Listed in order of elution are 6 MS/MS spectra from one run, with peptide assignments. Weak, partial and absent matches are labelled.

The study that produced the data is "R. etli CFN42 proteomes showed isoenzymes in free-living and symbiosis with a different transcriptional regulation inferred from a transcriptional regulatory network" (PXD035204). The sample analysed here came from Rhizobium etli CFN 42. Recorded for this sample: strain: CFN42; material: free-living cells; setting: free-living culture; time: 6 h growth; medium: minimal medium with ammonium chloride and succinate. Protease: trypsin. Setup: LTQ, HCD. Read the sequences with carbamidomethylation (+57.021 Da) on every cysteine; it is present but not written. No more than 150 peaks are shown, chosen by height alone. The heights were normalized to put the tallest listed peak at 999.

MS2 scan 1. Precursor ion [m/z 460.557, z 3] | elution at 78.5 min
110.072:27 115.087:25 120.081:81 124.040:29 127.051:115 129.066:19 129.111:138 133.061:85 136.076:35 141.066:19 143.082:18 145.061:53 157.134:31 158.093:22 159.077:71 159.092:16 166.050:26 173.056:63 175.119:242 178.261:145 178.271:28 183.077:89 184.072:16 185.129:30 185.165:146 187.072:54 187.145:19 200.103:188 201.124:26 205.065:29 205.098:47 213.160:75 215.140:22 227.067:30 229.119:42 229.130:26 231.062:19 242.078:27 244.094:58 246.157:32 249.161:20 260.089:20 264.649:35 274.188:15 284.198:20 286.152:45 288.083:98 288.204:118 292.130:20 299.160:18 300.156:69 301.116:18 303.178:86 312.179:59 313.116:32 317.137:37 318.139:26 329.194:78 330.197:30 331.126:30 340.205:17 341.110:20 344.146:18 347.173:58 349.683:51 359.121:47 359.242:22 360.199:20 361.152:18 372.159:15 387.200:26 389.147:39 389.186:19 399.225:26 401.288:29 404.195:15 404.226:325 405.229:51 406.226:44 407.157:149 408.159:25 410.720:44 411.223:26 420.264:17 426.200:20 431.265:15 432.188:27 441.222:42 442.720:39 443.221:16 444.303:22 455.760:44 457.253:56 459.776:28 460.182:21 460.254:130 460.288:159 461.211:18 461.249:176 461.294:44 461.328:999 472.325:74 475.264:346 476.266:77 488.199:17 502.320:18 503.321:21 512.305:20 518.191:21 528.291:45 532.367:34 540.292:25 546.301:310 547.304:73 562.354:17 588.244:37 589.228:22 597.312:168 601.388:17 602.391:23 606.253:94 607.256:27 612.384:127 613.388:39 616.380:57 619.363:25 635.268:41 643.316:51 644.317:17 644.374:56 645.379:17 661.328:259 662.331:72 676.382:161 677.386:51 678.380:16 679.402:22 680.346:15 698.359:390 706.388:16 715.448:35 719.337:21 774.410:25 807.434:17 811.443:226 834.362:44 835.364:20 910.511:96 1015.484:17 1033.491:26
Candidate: AQFGSDLDAATQR
Probability correct: 99%
Also possible: none close
Monoisotopic mass: 1378.6477 Da; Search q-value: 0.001; Protein's organism: Rhizobium etli; Precursor neutral mass: 1378.649 Da; Order not shown by the fragments: A1-Q2, S5-D6
Marked peaks: 475.264 is y4; 404.226 is y3; 546.301 is y5; 661.328 is y6; 175.119 is y1; 200.103 is b2; 407.157 is internal FGSD; 606.253 is b6; 183.077 is b2-NH3; 303.178 is y2; 120.081 is imm(F); 476.266 is y4 M+1; 547.304 is y5 M+1; 662.331 is y6 M+1; 300.156 is internal LDA; 347.173 is b3; 457.253 is y4-H2O; 405.229 is y3 M+1; 643.316 is y6-H2O; 286.152 is y2-NH3; 528.291 is y5-H2O; 834.362 is b8; 588.244 is b6-H2O; 264.649 is y5-H2O(2+); 242.078 is internal GSD-H2O; 607.256 is b6 M+1; 387.200 is y3-NH3; 229.130 is y4-H2O(2+); 1033.491 is y10; 774.410 is y7; 408.159 is internal FGSD M+1; 589.228 is b6-NH3; 158.093 is y1-NH3; 719.337 is b7; 260.089 is internal GSD; 292.130 is internal FGS; 835.364 is b8 M+1; 344.146 is internal DLD; 1015.484 is y10-H2O; 644.317 is y6-H2O M+1; 404.195 is b4

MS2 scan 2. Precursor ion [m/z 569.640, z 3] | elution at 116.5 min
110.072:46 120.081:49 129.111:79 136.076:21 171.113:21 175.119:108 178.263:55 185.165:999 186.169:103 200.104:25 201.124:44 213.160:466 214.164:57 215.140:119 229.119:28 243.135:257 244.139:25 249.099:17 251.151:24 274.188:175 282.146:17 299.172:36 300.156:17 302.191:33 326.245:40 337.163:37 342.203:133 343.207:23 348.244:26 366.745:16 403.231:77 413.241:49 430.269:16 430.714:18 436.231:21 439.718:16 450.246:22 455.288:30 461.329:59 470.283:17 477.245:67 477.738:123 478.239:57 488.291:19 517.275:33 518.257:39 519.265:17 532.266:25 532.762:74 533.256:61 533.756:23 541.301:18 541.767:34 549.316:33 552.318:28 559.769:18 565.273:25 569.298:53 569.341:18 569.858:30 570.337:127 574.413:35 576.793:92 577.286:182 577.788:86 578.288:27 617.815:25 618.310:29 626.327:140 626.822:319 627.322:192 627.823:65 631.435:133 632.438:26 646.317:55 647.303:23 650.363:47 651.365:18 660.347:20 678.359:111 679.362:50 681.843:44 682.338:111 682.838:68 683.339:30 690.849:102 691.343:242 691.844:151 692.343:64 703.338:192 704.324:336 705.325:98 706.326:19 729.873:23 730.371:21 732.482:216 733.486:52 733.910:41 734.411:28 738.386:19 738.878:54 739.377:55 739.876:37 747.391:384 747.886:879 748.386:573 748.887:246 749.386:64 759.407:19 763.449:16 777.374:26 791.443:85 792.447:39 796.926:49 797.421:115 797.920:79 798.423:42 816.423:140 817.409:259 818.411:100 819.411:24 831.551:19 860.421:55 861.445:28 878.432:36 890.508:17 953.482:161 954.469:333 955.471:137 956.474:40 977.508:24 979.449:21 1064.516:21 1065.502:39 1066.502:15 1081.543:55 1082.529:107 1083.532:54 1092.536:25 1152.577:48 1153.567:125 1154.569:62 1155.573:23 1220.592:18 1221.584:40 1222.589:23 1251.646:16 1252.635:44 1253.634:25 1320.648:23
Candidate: LVLEVAQHLGEN[Deamidated]EVR
Probability correct: 80%
Also possible: LVLEVAQ[Deamidated]HLGENEVR 10%
Too few site-determining ions to place the modification firmly.
Protein's organism: Rhizobium etli; Precursor neutral mass: 1705.898 Da
Marked peaks, taking the likeliest candidate: 185.165 is a2; 747.886 is y13(2+); 748.386 is y13(2+) M+1; 213.160 is b2; 704.324 is y6; 954.469 is y8; 626.822 is y11(2+); 817.409 is y7; 243.135 is internal LE; 748.887 is y13(2+) M+2; 691.343 is y12(2+); 627.322 is y11(2+) M+1; 577.286 is y10(2+); 274.188 is y2; 691.844 is y12(2+) M+1; 955.471 is y8 M+1; 342.203 is internal VLE; 1153.567 is y10; 477.738 is y8(2+); 215.140 is internal LE-CO; 797.421 is y14(2+); 682.338 is y12-H2O(2+); 175.119 is y1; 1082.529 is y9; 186.169 is a2 M+1; 818.411 is y7 M+1; 705.325 is y6 M+1; 577.788 is y10(2+) M+1; 797.920 is y14(2+) M+1; 403.231 is y3; 532.762 is y9-H2O(2+); 682.838 is y12-H2O(2+) M+1; 627.823 is y11(2+) M+2; 692.343 is y12(2+) M+2; 749.386 is y13(2+) M+3; 1154.569 is y10 M+1; 533.256 is y9-NH3(2+); 214.164 is b2 M+1; 478.239 is y8(2+) M+1; 739.377 is y13-NH3(2+); 738.878 is y13-H2O(2+); 1083.532 is y9 M+1; 413.241 is internal LEVA; 110.072 is imm(H); 1252.635 is y11; 201.124 is internal EV-CO; 798.423 is y14(2+) M+2; 326.245 is b3; 956.474 is y8 M+2; 1065.502 is y9-NH3; 518.257 is y4; 337.163 is internal AQH; 739.876 is y13-NH3(2+) M+1; 299.172 is internal VAQ; 541.767 is y9(2+); 683.339 is y12-H2O(2+) M+2; 455.288 is b4; 618.310 is y11-NH3(2+); 229.119 is internal EV; 578.288 is y10(2+) M+2; 617.815 is y11-H2O(2+); 200.104 is internal AQ; 244.139 is internal LE M+1; 1253.634 is y11 M+1; 819.411 is y7 M+2; 251.151 is internal HL; 647.303 is y5; 343.207 is internal VLE M+1; 533.756 is y9-NH3(2+) M+1; 1155.573 is y10 M+2; 450.246 is internal AQHL; 1064.516 is y9-H2O; 436.231 is internal VAQH; 171.113 is internal VA; 706.326 is y6 M+2; 300.156 is internal EVA; 519.265 is y4 M+1; 890.508 is b8; 282.146 is internal EVA-H2O; 1066.502 is y9-NH3 M+1

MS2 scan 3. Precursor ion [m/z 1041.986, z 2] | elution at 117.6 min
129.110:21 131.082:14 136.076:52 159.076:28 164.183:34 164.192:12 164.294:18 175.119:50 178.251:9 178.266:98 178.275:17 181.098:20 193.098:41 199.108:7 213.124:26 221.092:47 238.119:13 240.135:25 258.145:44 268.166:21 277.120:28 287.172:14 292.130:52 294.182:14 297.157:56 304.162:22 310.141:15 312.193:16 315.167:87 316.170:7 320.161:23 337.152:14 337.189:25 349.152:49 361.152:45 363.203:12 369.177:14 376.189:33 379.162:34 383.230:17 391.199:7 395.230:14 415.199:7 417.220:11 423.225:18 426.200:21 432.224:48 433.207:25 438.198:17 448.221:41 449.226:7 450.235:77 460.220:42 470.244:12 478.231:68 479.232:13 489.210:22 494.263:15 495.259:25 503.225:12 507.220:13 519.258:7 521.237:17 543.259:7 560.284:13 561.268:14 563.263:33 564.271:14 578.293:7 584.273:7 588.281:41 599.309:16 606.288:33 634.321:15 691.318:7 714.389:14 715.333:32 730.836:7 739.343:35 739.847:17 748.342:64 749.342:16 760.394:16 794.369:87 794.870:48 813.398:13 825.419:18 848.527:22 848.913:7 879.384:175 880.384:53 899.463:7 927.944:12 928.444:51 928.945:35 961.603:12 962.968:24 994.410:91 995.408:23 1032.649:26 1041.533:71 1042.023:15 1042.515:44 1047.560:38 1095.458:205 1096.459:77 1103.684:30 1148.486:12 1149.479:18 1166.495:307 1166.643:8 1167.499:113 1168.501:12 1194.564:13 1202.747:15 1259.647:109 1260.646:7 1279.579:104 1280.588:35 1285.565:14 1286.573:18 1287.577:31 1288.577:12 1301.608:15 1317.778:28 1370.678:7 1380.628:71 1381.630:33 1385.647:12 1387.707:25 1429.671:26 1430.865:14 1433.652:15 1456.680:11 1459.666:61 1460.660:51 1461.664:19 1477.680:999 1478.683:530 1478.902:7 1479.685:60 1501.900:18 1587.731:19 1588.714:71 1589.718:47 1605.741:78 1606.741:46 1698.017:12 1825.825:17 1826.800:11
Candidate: SAVGYQPTLATDMGQMQER
Probability correct: 99%
Also possible: none close
Monoisotopic mass: 2081.9510 Da; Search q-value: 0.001; Protein's organism: Rhizobium etli; Precursor neutral mass: 2081.957 Da; Order not shown by the fragments: S1-A2
Marked peaks: 1477.680 is y13; 1478.683 is y13 M+1; 1166.495 is y10; 1095.458 is y9; 879.384 is y7; 1167.499 is y10 M+1; 1279.579 is y11; 994.410 is y8; 794.369 is y14-H2O(2+); 315.167 is b4; 1605.741 is y14; 1096.459 is y9 M+1; 450.235 is a5; 1380.628 is y12; 1588.714 is y14-NH3; 478.231 is b5; 748.342 is y6; 1459.666 is y13-H2O; 1479.685 is y13 M+2; 297.157 is b4-H2O; 880.384 is y7 M+1; 136.076 is imm(Y); 292.130 is internal YQ; 1460.660 is y13-H2O M+1; 175.119 is y1; 349.152 is internal GYQ; 794.870 is y14-H2O(2+) M+1; 432.224 is y3; 221.092 is internal GY; 1589.718 is y14-NH3 M+1; 1606.741 is y14 M+1; 258.145 is b3; 460.220 is b5-H2O; 193.098 is internal GY-CO; 448.221 is internal VGYQ; 588.281 is b6-H2O; 1280.588 is y11 M+1; 739.343 is y13(2+); 606.288 is b6; 563.263 is y4; 1381.630 is y12 M+1; 159.076 is b2; 240.135 is b3-H2O; 995.408 is y8 M+1; 320.161 is internal VGY; 304.162 is y2; 181.098 is internal PT-H2O; 1461.664 is y13-H2O M+2; 1587.731 is y14-H2O; 1149.479 is y10-NH3; 1825.825 is y16; 383.230 is internal PTLA; 739.847 is y13(2+) M+1; 312.193 is internal PTL; 749.342 is y6 M+1; 599.309 is internal PTLATD; 131.082 is a2; 287.172 is a4; 294.182 is internal PTL-H2O; 564.271 is y4 M+1; 479.232 is b5 M+1; 1168.501 is y10 M+2; 1148.486 is y10-H2O; 578.293 is a6; 899.463 is b9-H2O; 316.170 is b4 M+1; 199.108 is internal PT; 691.318 is y5; 391.199 is internal AVGY; 730.836 is y13-NH3(2+); 449.226 is internal VGYQ M+1; 415.199 is y3-NH3

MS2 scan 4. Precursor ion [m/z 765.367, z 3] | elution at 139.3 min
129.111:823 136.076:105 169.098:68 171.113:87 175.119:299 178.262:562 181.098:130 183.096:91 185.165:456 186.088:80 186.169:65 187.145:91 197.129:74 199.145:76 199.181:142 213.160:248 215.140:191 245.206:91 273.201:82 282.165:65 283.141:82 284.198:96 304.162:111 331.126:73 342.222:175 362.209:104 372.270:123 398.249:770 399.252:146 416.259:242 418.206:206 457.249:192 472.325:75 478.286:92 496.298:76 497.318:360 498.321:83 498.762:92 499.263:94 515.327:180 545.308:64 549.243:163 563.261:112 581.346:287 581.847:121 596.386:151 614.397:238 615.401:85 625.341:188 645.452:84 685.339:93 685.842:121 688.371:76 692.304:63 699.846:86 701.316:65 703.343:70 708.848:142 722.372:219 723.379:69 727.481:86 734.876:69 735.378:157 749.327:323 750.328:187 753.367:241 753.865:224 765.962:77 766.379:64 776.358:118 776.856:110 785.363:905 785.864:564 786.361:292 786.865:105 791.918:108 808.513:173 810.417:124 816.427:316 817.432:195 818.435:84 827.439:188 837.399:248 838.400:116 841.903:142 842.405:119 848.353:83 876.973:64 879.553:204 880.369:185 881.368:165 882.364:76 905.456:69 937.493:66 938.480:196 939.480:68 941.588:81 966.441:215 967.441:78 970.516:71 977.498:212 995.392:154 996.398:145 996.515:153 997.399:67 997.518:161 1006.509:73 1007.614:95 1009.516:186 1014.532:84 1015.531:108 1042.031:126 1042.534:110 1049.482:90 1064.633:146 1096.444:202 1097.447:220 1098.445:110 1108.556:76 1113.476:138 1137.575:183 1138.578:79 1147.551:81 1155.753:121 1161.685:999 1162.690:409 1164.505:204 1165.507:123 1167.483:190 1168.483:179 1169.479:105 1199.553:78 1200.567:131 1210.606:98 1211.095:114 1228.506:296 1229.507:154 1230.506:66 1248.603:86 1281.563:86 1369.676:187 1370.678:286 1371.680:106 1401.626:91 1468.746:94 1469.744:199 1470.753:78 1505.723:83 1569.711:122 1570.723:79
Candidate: IPSAVGYQPTLATDMGQ[Deamidated]MQER
Probability correct: 85%
Also possible: none close
Monoisotopic mass: 2293.0719 Da; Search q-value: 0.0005; Protein's organism: Rhizobium etli; Precursor neutral mass: 2293.079 Da; Order not shown by the fragments: I1-Y7, P9-T10, M18-Q19
Marked peaks: 749.327 is y6; 816.427 is b8; 175.119 is y1; 1097.447 is y9 M+1; 1096.444 is y9; 817.432 is b8 M+1; 1167.483 is y10; 750.328 is y6 M+1; 880.369 is y7; 1168.483 is y10 M+1; 881.368 is y7 M+1; 997.518 is b10-H2O M+1; 995.392 is y8; 996.515 is b10-H2O; 996.398 is y8 M+1; 563.261 is y4; 304.162 is y2; 1098.445 is y9 M+2; 136.076 is imm(Y); 1169.479 is y10 M+2; 818.435 is b8 M+2; 1014.532 is b10; 1147.551 is p(2+); 882.364 is y7 M+2; 688.371 is b7; 997.399 is y8 M+2; 692.304 is y5

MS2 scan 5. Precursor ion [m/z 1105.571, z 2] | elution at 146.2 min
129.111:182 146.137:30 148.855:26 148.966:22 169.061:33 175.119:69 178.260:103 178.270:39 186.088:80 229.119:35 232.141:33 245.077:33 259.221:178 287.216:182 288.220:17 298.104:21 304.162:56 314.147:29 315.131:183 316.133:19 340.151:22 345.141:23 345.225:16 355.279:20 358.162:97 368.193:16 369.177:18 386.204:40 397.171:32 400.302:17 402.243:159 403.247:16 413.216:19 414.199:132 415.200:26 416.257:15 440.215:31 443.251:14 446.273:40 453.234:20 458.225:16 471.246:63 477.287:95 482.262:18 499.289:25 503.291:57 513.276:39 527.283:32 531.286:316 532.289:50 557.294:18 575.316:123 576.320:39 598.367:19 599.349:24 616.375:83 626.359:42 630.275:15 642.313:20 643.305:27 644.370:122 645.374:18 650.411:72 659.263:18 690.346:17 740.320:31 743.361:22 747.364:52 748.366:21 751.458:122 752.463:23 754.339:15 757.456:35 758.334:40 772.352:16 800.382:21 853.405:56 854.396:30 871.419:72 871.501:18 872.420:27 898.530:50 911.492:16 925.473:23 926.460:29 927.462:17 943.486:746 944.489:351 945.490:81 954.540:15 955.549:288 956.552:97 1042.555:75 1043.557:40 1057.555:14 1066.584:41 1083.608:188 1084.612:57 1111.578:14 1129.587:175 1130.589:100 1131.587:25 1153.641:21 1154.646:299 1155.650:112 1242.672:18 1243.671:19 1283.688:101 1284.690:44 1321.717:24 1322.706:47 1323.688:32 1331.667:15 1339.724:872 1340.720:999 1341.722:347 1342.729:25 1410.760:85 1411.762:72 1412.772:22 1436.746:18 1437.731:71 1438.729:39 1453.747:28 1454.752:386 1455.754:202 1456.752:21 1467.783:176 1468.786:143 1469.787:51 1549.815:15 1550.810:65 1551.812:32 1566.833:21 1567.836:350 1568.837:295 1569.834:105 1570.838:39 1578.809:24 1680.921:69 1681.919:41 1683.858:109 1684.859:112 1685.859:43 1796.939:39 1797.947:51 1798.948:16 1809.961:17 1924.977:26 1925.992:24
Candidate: GQQ[Deamidated]VIDTGAPISVPVGDETLGR
Probability correct: 95%
Also possible: none close
Monoisotopic mass: 2209.1226 Da; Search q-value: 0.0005; Protein's organism: Rhizobium etli; Precursor neutral mass: 2209.127 Da; Order not shown by the fragments: G1-Q2, P14-V15
Marked peaks: 1340.720 is y13 M+1; 1339.724 is y13; 943.486 is y9; 944.489 is y9 M+1; 1341.722 is y13 M+2; 315.131 is b3; 1467.783 is y15; 1129.587 is y11; 1468.786 is y15 M+1; 414.199 is b4; 575.316 is y5; 1684.859 is y17 M+1; 1683.858 is y17; 1130.589 is y11 M+1; 1410.760 is y14; 945.490 is y9 M+2; 186.088 is b2; 1042.555 is y10; 871.419 is b9; 1411.762 is y14 M+1; 175.119 is y1; 1550.810 is y16-H2O; 853.405 is b9-H2O; 747.364 is y7; 1797.947 is y18 M+1; 1469.787 is y15 M+2; 1322.706 is y13-NH3; 1685.859 is y17 M+2; 386.204 is a4; 1043.557 is y10 M+1; 446.273 is y4; 576.320 is y5 M+1; 1796.939 is y18; 169.061 is b2-NH3; 232.141 is y2; 527.283 is b5; 397.171 is b4-NH3; 1551.812 is y16-H2O M+1; 854.396 is b9-NH3; 926.460 is y9-NH3; 872.420 is b9 M+1; 415.200 is b4 M+1; 1342.729 is y13 M+3; 499.289 is a5; 1131.587 is y11 M+2; 1321.717 is y13-H2O; 345.141 is internal DTGA; 925.473 is y9-H2O; 743.361 is b7; 1412.772 is y14 M+2; 298.104 is b3-NH3; 748.366 is y7 M+1; 800.382 is b8; 642.313 is b6; 316.133 is b3 M+1; 1243.671 is y12 M+1; 1242.672 is y12; 369.177 is internal PVGD; 690.346 is y6; 927.462 is y9-NH3 M+1; 1798.948 is y18 M+2; 345.225 is y3; 1111.578 is y11-H2O

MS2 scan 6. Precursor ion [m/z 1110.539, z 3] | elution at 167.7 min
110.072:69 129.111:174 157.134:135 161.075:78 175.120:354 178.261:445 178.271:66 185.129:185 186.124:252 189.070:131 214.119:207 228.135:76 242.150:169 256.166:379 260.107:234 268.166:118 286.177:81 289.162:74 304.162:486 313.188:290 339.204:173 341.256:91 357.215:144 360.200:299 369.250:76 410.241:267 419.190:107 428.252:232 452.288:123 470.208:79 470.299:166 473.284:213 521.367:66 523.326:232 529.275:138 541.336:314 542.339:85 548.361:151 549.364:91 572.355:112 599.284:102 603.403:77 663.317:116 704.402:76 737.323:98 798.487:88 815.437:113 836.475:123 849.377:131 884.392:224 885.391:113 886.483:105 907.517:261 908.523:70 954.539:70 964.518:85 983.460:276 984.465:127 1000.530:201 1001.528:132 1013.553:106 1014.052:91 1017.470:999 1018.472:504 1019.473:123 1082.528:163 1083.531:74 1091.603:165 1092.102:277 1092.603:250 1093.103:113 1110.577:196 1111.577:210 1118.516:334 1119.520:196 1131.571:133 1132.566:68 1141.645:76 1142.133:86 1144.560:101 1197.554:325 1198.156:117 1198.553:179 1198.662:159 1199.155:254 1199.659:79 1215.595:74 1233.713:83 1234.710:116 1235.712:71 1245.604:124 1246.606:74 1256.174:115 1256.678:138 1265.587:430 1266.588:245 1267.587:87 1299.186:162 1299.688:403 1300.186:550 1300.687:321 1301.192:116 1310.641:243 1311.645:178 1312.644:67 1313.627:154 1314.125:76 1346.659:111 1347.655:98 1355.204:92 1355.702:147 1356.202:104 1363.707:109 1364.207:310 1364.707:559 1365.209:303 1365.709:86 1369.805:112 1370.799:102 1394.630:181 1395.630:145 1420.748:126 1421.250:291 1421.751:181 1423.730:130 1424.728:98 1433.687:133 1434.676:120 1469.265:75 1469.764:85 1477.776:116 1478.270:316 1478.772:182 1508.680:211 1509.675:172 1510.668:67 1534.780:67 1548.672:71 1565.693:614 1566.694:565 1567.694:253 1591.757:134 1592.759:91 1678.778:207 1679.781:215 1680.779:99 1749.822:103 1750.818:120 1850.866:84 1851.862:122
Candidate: DGALHDQFVVDLIQGGAGTSTNMNANEVIANR via the M+2 peak
Probability correct: 90%
Also possible: DGALHDQFVVDLIQ[Deamidated]GGAGTSTNMNANEVIANR via the M+1 peak 10%
A deamidated peptide is hard to tell from a heavier isotope of the unmodified one.
Monoisotopic mass: 3326.5950 Da; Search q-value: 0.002; Protein's organism: Rhizobium etli; Precursor neutral mass: 3328.595 Da (M+2 peak); Order not shown by the fragments: D1-Q7, Q14-A17, G18-T19, N26-E27
Marked peaks, taking the likeliest candidate: 175.120 is y1; 1197.554 is b11; 360.200 is y3; 983.460 is b9; 1310.641 is b12; 884.392 is b8; 473.284 is y4; 1000.530 is y9; 1198.553 is b11 M+1; 1311.645 is b12 M+1; 242.150 is internal GAL; 1082.528 is b10; 1591.757 is y15; 1131.571 is y10; 1433.687 is y13; 1001.528 is y9 M+1; 1423.730 is b13; 984.465 is b9 M+1; 1245.604 is y11; 815.437 is y7; 885.391 is b8 M+1; 572.355 is y5; 1346.659 is y12; 886.483 is y8; 599.284 is b11(2+); 1347.655 is y12 M+1; 1424.728 is b13 M+1; 737.323 is b7; 1592.759 is y15 M+1; 1083.531 is b10 M+1; 289.162 is y2; 1246.606 is y11 M+1; 110.072 is imm(H); 1132.566 is y10 M+1; 1312.644 is b12 M+2